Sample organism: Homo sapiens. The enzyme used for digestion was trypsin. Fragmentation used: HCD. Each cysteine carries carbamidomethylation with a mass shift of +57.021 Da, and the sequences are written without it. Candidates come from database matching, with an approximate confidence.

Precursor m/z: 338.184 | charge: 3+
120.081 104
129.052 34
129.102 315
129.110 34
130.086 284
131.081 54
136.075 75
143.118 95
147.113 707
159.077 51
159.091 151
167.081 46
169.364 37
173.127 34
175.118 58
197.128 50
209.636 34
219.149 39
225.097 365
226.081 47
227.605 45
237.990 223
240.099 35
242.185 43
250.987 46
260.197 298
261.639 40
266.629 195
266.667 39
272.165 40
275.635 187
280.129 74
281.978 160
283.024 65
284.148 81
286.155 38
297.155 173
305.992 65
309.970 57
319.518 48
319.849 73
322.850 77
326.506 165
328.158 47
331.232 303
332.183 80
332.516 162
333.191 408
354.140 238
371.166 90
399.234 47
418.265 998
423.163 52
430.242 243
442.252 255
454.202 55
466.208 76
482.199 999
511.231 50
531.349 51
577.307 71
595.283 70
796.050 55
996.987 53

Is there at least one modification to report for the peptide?
No reportable modification.

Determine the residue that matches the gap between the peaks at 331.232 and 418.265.
They sit 87.033 apart, and that matches serine (S) (residue mass 87.032).

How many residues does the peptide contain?
Peptide length = 9 residues.

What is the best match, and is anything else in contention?
* SHEQLSALK, 99%

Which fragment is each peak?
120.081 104 n/a
129.052 34 n/a
129.102 315 y(1)-18
129.110 34 n/a
130.086 284 y(1)-17
131.081 54 int. SA-28
136.075 75 n/a
143.118 95 n/a
147.113 707 y(1)
159.077 51 int. SA
159.091 151 n/a
167.081 46 n/a
169.364 37 n/a
173.127 34 n/a
175.118 58 n/a
197.128 50 n/a
209.636 34 y(4)^2+
219.149 39 n/a
225.097 365 b(2)
226.081 47 n/a
227.605 45 n/a
237.990 223 n/a
240.099 35 n/a
242.185 43 y(2)-18
250.987 46 n/a
260.197 298 y(2)
261.639 40 n/a
266.629 195 n/a
266.667 39 n/a
272.165 40 n/a
275.635 187 n/a
280.129 74 n/a
281.978 160 n/a
283.024 65 n/a
284.148 81 n/a
286.155 38 n/a
297.155 173 n/a
305.992 65 n/a
309.970 57 n/a
319.518 48 n/a
319.849 73 n/a
322.850 77 n/a
326.506 165 n/a
328.158 47 n/a
331.232 303 y(3)
332.183 80 precursor-18^3+
332.516 162 n/a
333.191 408 n/a
354.140 238 b(3)
371.166 90 n/a
399.234 47 n/a
418.265 998 y(4)
423.163 52 n/a
430.242 243 n/a
442.252 255 n/a
454.202 55 a(4)
466.208 76 n/a
482.199 999 b(4)
511.231 50 n/a
531.349 51 y(5)
577.307 71 n/a
595.283 70 b(5)
796.050 55 n/a
996.987 53 n/a